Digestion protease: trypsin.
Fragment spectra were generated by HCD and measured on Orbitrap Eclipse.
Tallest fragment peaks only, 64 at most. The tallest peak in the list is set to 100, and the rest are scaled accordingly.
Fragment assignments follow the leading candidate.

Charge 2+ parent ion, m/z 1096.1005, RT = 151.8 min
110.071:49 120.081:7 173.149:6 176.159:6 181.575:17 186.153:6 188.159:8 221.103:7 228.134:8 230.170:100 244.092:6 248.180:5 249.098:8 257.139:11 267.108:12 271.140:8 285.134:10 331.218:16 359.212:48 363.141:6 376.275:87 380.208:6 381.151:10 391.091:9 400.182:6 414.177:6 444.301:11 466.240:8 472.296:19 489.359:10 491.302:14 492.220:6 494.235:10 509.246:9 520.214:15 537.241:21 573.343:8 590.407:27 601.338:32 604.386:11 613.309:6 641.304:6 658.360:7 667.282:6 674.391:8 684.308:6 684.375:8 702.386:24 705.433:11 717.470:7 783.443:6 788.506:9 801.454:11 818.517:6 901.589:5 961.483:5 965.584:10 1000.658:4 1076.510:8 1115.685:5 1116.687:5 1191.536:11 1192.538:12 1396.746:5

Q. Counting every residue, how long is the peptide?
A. It has 15 residues.

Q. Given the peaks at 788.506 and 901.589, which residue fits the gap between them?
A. The gap amounts to 113.083; the matching residue is leucine or isoleucine (L/I) at residue mass 113.084.

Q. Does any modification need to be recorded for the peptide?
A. Yes: a TMT 6/10/11-plex tag on the N-terminus, carbamidomethylation on C6, deamidation on N7 and a TMT 6/10/11-plex tag on K15.

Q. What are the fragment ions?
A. y1 (376.275), y2 (491.302), y3 (604.386), y4 (717.470), y5 (788.506), y6 (901.589), y7 (1000.658), y8 (1115.685), b1 (359.212), b2 (472.296), b3 (601.338), b4 (702.386), b5 (801.454), b6 (961.483), b7 (1076.510), b8 (1191.536), b4-H2O (684.375), b5-H2O (783.443), a1 (331.218), a2 (444.301), a3 (573.343), a4 (674.391), C[+57.0215]N[+0.9840]D internal (391.091), whole tag (230.170), y8 isotope (1116.687), b8 isotope (1192.538)

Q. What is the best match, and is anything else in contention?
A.
1. [+229.1629]-ELETVC[+57.0215]N[+0.9840]DVLALLDK[+229.1629] 99%

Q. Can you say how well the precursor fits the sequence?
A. m/z calculated: 1096.1002. Resulting error: +0.2 ppm.

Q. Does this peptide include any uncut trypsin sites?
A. Zero.